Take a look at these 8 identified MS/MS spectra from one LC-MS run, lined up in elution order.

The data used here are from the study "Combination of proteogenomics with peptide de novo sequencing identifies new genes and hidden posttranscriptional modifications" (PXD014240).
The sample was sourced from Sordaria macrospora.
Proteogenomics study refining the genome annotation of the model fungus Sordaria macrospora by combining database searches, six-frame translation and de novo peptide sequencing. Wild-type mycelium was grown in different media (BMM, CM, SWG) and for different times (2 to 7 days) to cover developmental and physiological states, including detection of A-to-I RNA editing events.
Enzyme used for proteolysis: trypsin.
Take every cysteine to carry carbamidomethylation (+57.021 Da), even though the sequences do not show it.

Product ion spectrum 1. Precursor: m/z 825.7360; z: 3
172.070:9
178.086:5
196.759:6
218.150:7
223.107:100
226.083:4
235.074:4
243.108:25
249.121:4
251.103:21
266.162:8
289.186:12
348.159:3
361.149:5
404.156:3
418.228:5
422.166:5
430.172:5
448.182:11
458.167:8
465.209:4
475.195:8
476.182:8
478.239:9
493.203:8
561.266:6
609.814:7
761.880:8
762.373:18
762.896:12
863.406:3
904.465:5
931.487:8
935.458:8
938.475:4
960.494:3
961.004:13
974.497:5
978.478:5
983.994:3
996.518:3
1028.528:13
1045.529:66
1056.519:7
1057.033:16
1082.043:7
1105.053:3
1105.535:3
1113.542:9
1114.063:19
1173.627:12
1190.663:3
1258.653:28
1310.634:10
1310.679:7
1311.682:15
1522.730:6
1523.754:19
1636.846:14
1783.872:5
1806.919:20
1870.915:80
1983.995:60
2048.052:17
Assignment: SYNGAISM(+15.99)LPDHKPCGTVLEAAK (prob. 0.99)
Modified residues: oxidation on M8
Calculated mass: 2474.1934 Da
Explained peaks: {"y2": 218.150, "a2": 223.107, "internal NGA": 243.108, "b2": 251.103, "y5²⁺": 266.162, "y3": 289.186, "internal ISM(+15.99)": 348.159, "b4-H2O": 404.156, "y4": 418.228, "b4": 422.166, "a5": 465.209, "b5-H2O": 475.195, "b5-NH3": 476.182, "internal PDHK": 478.239, "b5": 493.203, "y14²⁺": 761.880, "y17²⁺": 935.458, "y10": 1045.529, "y11": 1173.627, "y12": 1310.679}

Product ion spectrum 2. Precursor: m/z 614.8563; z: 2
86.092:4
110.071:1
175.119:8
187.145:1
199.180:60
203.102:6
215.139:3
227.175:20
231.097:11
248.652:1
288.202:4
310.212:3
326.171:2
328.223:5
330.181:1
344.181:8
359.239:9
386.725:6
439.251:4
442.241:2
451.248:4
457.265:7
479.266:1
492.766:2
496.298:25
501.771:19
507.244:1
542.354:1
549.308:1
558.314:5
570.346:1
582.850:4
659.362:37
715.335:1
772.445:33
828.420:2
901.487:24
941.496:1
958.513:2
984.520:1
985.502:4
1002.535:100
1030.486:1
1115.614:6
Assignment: LITELYHAIR (prob. 0.99)
Modified residues: none
Calculated mass: 1227.6976 Da
Explained peaks: {"H immonium": 110.071, "y1": 175.119, "internal IT-CO": 187.145, "a2": 199.180, "internal TE-CO": 203.102, "internal IT": 215.139, "b2": 227.175, "internal TE": 231.097, "y2": 288.202, "b3-H2O": 310.212, "internal ITE-H2O": 326.171, "b3": 328.223, "y5²⁺": 330.181, "internal ITE": 344.181, "y3": 359.239, "y6²⁺": 386.725, "b4-H2O": 439.251, "y7-H2O²⁺": 442.241, "y7²⁺": 451.248, "b4": 457.265, "y8-H2O²⁺": 492.766, "y4": 496.298, "y8²⁺": 501.771, "internal TELY": 507.244, "a5": 542.354, "y9-H2O²⁺": 549.308, "y9²⁺": 558.314, "b5": 570.346, "y5": 659.362, "y6": 772.445, "y7": 901.487, "y8-H2O": 984.520, "y8-NH3": 985.502, "y8": 1002.535, "y9": 1115.614}

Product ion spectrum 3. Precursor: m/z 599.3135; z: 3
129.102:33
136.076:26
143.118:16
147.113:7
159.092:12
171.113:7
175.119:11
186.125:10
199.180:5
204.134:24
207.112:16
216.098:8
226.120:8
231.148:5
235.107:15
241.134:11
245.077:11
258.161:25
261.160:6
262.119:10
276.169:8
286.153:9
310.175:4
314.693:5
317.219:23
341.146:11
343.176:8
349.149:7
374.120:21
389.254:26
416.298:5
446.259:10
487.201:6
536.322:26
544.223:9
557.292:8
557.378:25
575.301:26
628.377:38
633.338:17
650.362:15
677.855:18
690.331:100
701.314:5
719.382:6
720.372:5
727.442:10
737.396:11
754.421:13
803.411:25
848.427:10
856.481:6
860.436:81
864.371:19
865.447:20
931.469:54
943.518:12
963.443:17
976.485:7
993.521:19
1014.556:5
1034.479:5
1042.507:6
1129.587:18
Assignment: KFIFNSQAGIDEELGK (prob. 0.99)
Modified residues: none
Calculated mass: 1794.9152 Da
Explained peaks: {"y1-H2O": 129.102, "internal GI-CO": 143.118, "y1": 147.113, "internal GI": 171.113, "b3-H2O²⁺": 186.125, "y2": 204.134, "internal SQ": 216.098, "internal DE": 245.077, "b2-H2O": 258.161, "internal FI": 261.160, "internal FN": 262.119, "b2": 276.169, "y3": 317.219, "internal FNS": 349.149, "internal DEE": 374.120, "b3": 389.254, "y4": 446.259, "internal IDEE": 487.201, "b4": 536.322, "y5-H2O": 557.292, "y5": 575.301, "b5-NH3": 633.338, "b5": 650.362, "y6": 690.331, "b6-H2O": 719.382, "b6-NH3": 720.372, "b6": 737.396, "y7": 803.411, "b7-NH3": 848.427, "y8": 860.436, "b7": 865.447, "y9": 931.469, "b9-NH3": 976.485, "b9": 993.521, "y10-NH3": 1042.507}
Looks chimeric with: WVGVPQDASEVPDLKR (3+), giving y1 175.119, b2 286.153, b3 343.176, y3 416.298, y5 628.377, y6 727.442, y7 856.481, y8 943.518, y9 1014.556, y10 1129.587

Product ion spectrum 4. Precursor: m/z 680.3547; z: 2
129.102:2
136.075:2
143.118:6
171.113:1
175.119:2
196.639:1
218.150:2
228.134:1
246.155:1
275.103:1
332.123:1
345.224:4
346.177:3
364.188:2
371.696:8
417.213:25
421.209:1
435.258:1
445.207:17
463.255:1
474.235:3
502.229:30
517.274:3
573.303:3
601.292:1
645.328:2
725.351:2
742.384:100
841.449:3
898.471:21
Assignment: QYGIGVPQGDVAR (prob. 0.99)
Modified residues: none
Calculated mass: 1358.6943 Da
Explained peaks: {"Y immonium": 136.075, "internal GI-CO": 143.118, "internal GI": 171.113, "y1": 175.119, "internal GIG": 228.134, "y2": 246.155, "b2-NH3": 275.103, "b3-NH3": 332.123, "y3": 345.224, "y7²⁺": 371.696, "b4-NH3": 445.207, "b5-NH3": 502.229, "y5": 517.274, "b6-NH3": 601.292, "y6": 645.328, "y7-NH3": 725.351, "y7": 742.384, "y8": 841.449, "y9": 898.471}

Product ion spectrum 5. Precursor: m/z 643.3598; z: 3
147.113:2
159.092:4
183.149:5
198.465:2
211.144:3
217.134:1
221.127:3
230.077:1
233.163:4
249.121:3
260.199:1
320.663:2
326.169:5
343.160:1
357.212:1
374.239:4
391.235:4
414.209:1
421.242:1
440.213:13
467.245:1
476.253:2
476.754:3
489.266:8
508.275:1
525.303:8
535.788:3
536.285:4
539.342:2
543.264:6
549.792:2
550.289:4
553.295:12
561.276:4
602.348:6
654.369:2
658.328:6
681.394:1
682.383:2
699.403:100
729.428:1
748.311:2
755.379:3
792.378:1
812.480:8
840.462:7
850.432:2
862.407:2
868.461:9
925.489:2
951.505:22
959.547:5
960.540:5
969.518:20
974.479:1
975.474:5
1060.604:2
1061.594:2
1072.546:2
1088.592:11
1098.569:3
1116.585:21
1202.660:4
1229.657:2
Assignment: EQRFPPLTFIPLDNIK (prob. 0.99)
Modified residues: none
Calculated mass: 1927.0567 Da
Explained peaks: {"y1": 147.113, "internal PL-CO": 183.149, "internal PL": 211.144, "internal TF-CO": 221.127, "internal DN": 230.077, "internal TF": 249.121, "y2": 260.199, "b5-H2O²⁺": 320.663, "internal PLD": 326.169, "internal LDN": 343.160, "y3-NH3": 357.212, "y3": 374.239, "b3": 414.209, "internal PLDN": 440.213, "b8-H2O²⁺": 476.253, "b8-NH3²⁺": 476.754, "y4": 489.266, "b4-H2O": 543.264, "b9-H2O²⁺": 549.792, "b9-NH3²⁺": 550.289, "internal PLDNI": 553.295, "b4": 561.276, "y5": 602.348, "b5": 658.328, "y6-H2O": 681.394, "y6-NH3": 682.383, "y6": 699.403, "b6": 755.379, "y7": 812.480, "b7": 868.461, "b8-H2O": 951.505, "y8": 959.547, "b8": 969.518, "y9": 1060.604, "a9": 1088.592, "b9-H2O": 1098.569, "b9": 1116.585, "b10": 1229.657}

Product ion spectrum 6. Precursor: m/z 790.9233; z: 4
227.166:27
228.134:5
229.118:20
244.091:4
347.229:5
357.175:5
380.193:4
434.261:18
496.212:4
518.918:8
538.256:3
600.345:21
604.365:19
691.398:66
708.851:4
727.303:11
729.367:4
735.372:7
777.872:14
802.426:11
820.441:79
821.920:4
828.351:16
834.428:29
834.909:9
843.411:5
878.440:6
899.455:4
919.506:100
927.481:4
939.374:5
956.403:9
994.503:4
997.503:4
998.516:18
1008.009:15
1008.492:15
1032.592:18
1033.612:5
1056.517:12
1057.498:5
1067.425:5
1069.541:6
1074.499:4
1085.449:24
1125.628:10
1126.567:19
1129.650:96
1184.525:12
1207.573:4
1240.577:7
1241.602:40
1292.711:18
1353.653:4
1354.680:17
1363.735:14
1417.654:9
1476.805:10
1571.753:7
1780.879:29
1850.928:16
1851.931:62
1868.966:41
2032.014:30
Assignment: QVNGDVAHNSAVIEHLLAYPIVESGISTVK (prob. 0.90)
Modified residues: none
Calculated mass: 3159.6564 Da
Explained peaks: {"b2": 228.134, "internal VE": 229.118, "y3": 347.229, "internal IEH": 380.193, "y4": 434.261, "b5-H2O": 496.212, "b11-H2O²⁺": 538.256, "y6": 604.365, "y7": 691.398, "b14-H2O²⁺": 708.851, "b15-NH3²⁺": 777.872, "y8-H2O": 802.426, "y8": 820.441, "b17²⁺": 899.455, "y9": 919.506, "b19-NH3²⁺": 1008.009, "y10": 1032.592, "b20-NH3²⁺": 1056.517, "y11": 1129.650, "y12": 1292.711, "y13": 1363.735, "b14-NH3": 1417.654, "b15": 1571.753, "b17-NH3": 1780.879, "b18-H2O": 1850.928, "b18-NH3": 1851.931, "b18": 1868.966, "b19": 2032.014}

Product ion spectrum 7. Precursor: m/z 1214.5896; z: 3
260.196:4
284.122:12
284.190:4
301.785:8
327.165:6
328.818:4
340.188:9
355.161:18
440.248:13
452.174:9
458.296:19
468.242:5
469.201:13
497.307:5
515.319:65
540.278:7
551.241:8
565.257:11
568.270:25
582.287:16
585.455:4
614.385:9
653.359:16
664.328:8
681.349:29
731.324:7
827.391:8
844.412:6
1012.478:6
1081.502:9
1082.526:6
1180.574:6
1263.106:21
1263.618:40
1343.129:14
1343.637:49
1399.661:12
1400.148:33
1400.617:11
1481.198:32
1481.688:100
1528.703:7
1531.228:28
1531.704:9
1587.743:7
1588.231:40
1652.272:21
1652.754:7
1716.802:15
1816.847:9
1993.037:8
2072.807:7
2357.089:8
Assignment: LPEGANVYLCPATLRPETMYGQVCCFVGPTLK (prob. 0.90)
Modified residues: only the fixed ones
Calculated mass: 3640.7550 Da
Explained peaks: {"y2": 260.196, "internal PEG": 284.122, "b3": 340.188, "internal PEGA": 355.161, "a5": 440.248, "y4": 458.296, "b5": 468.242, "internal PEGAN": 469.201, "y5-H2O": 497.307, "y5": 515.319, "b6-NH3": 565.257, "internal PEGANV": 568.270, "b6": 582.287, "y6": 614.385, "a7": 653.359, "b7-NH3": 664.328, "b7": 681.349, "b8-NH3": 827.391, "b8": 844.412, "y9": 1081.502, "y10": 1180.574, "y22²⁺": 1263.106, "y22²⁺+i": 1263.618, "y23²⁺": 1343.129, "y24²⁺": 1399.661, "y25²⁺": 1481.198, "y25²⁺+i": 1481.688, "y13": 1528.703, "y27²⁺": 1587.743, "y20": 2357.089}

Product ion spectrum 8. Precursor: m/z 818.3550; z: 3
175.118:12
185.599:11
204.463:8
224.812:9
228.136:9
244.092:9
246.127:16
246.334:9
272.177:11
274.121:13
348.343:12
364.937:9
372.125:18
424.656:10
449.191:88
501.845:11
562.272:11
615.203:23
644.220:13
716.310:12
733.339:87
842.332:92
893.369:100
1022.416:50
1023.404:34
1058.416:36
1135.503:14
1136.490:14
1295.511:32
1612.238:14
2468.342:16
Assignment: CDLNENLWLCLECGNLGCGR (prob. 0.90)
Modified residues: only the fixed ones
Calculated mass: 2452.0392 Da
Explained peaks: {"y1": 175.118, "internal LN": 228.136, "internal NE": 244.092, "internal LC-CO": 246.127, "internal LC": 274.121, "y4": 449.191, "y5": 562.272, "b5-NH3": 615.203, "y7-NH3": 716.310, "y7": 733.339, "b7-NH3": 842.332, "y8": 893.369, "y9": 1022.416, "y10": 1135.503, "y11": 1295.511}